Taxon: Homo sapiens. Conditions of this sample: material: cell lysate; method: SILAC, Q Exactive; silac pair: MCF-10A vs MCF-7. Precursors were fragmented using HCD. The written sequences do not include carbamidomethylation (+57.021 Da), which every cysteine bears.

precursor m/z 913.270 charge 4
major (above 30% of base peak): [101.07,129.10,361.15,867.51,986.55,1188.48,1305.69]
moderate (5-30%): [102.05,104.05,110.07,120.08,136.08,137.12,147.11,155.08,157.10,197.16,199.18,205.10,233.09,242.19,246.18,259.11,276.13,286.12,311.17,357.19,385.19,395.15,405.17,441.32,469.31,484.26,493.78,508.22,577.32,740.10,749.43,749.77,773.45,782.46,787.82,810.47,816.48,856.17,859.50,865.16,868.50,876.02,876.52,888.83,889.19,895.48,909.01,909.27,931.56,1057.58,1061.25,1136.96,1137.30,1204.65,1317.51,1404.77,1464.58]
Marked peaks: {"y1 +K": 147.11, "y2 +V": 246.18, "y5 +TTE": 577.32, "y9": 986.55, "y9++": 493.78, "y10 +A": 1057.58, "y11 +F": 1204.65, "y12 +T": 1305.69, "y13 +V": 1404.77, "y31+++": 1061.25, "y34+++ +GGI": 1136.96, "b2 +KI": 242.19, "b5 +GGI": 469.31, "b18++": 867.51, "b19++ +K": 931.56, "b23+++": 749.43, "b24+++ +V": 782.46, "b26+++ +TF": 865.16, "b27+++ +A": 888.83, "y1-H2O": 129.10, "a5": 441.32, "prec-NH3++++": 909.01, "int. PGM": 286.12, "int. PVN": 311.17, "int. PGMV": 385.19, "int. PGMVV": 484.26, "imm E": 102.05, "imm M": 104.05, "imm F": 120.08, "b23+++ M+1": 749.77, "y34+++ M+1": 1137.30}
Assignment: KIGGIGTVPVGRVETGVLKPGMVVTFAPVNVTTEVK
Certainty: very likely
Runners-up: none close
Molecular formula: C165H281N43O47S
Cleavages seen: 12 of 35
Order not fixed by the main ion series: K1-I2, G3-I5, G6-L18, P20-V23, P28-V31, T32-E34